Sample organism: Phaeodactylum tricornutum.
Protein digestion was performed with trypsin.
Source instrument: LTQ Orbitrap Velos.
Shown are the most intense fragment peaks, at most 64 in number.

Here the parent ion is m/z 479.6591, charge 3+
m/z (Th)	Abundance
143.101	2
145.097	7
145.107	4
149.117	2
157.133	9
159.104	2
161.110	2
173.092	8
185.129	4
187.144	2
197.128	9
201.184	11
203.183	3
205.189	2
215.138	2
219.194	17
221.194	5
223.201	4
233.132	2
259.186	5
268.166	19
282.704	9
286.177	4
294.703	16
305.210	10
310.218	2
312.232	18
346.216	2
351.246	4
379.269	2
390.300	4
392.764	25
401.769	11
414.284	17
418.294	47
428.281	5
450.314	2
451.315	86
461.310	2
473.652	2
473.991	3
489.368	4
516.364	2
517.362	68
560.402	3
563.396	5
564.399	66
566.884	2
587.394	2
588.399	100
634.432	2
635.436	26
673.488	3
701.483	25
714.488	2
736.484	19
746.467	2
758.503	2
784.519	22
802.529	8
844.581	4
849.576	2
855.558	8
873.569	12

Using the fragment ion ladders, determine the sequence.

Precursor (3+) at m/z 479.6591: neutral mass 1435.955 Da.

Beginning at water plus a proton (19.018), read the y ions from the C-terminus:
y1 451.315: +432.297 = K(+304.21)
y2 564.399: +113.084 = L/I
y3 635.436: +71.037 = A
y4 736.484: +101.048 = T
The gap from the last y ion to the whole peptide (MH+) is 700.48, which corresponds to a gap, left open

b ions: N-terminus first, starting mass one proton (1.007):
b1 418.294: +417.287 = L/I with the terminal +304.21
b2 517.362: +99.068 = V
b3 588.399: +71.037 = A
b4 701.483: +113.084 = L/I
b5 802.529: +101.046 = T
b6 873.569: +71.040 = A
MH+ minus water minus the last b ion: 545.38 = a gap consistent with K(+304.21) + L/I

We match the spectrum to [iTRAQ8plex]-LVALTALK[iTRAQ8plex], calculated mass 1435.959 Da. The steps do not tell L from I, so the letters chosen there are not shown by the ladders.

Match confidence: confident
Fragment annotation: 588.40 = b3; 451.32 = y1; 517.36 = b2; 564.40 = y2; 418.29 = b1; 635.44 = y3; 701.48 = b4; 784.52 = b5-H2O; 736.48 = y4; 268.17 = internal-ALT-H2O; 873.57 = b6; 305.21 = whole tag; 197.13 = internal-LT-H2O; 282.70 = y2 2+; 157.13 = internal-AL-CO; 855.56 = b6-H2O; 802.53 = b5; 173.09 = internal-TA; 145.10 = internal-TA-CO; 390.30 = a1; 489.37 = a2; 286.18 = internal-ALT; 185.13 = internal-AL; 673.49 = a4; 560.40 = a3; 473.99 = precursor-H2O 3+ M+1; 473.65 = precursor-H2O 3+; 187.14 = internal-LT-CO; 215.14 = internal-LT